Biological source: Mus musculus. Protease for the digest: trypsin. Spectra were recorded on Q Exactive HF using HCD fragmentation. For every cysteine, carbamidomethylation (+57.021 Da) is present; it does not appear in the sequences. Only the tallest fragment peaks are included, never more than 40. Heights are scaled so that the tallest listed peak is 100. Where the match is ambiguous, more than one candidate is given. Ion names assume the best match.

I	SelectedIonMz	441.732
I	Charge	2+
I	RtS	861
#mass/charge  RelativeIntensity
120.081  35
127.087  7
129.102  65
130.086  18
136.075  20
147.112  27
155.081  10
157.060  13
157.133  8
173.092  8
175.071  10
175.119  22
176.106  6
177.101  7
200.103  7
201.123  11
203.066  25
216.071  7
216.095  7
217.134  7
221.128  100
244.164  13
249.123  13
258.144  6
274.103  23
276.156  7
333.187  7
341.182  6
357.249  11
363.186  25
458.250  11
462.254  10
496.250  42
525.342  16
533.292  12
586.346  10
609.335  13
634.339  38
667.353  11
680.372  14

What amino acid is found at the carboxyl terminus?
Lysine, i.e. K.

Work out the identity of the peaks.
{"147.112": "y1 +K", "276.156": "y2 +E", "363.186": "y3 +S", "462.254": "y4 +V", "533.292": "y5 +A", "634.339": "y6 +T", "249.123": "b2 +TF", "129.102": "y1-H2O", "130.086": "y1-NH3", "258.144": "y2-H2O", "221.128": "a2", "155.081": "internal TA-H2O", "173.092": "internal TA", "120.081": "Imm-F"}

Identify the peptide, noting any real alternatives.
1) TFTAVSEK (very strong)

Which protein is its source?
Bleomycin hydrolase (Blmh, Q8R016), residues 375 to 382.